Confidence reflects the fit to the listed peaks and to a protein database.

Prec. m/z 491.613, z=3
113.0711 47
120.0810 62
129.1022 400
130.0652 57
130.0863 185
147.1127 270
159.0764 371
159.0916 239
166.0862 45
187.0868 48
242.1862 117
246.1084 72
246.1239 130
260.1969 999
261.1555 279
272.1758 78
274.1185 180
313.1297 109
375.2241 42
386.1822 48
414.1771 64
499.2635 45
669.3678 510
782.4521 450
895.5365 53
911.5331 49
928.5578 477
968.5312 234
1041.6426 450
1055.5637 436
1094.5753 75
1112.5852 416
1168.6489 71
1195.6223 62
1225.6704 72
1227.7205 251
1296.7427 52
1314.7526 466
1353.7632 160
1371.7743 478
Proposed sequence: TGSWIGLRNLDLK
Confidence: 0.99
Calculated monoisotopic mass: 1471.8147 Da
Explained intensity: 64%
Bonds covered: 8 of 12
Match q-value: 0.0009
Protein: Low affinity immunoglobulin epsilon Fc receptor (FCER2, P06734)
Protein positions: 217-229
Protein's organism: Homo sapiens
Residues whose order the peaks leave open: G6-L10
What each peak is: y(1) +K 147.1127 | y(2) +L 260.1969 | y(3) +D 375.2241 | y(8) 928.5578 | y(9) +I 1041.6426 | y(10) +W 1227.7205 | y(11) +S 1314.7526 | y(12) +G 1371.7743 | b(2) +TG 159.0764 | b(3) +S 246.1084 | y(1)-H2O 129.1022 | y(1)-NH3 130.0863 | y(2)-H2O 242.1862 | y(8)-NH3 911.5331 | y(11)-H2O 1296.7427 | y(12)-H2O 1353.7632 | b(4)-H2O 414.1771 | b(11)-H2O 1195.6223 | int SW-CO 246.1239 | int SW 274.1185 | int RNLD 499.2635 | imm. W 159.0916

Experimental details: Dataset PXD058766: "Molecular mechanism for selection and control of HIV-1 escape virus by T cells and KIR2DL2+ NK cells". The study covers Homo sapiens and Human immunodeficiency virus 1. Data were acquired on peptides that had not been treated with a protease. Spectra from Q Exactive HF.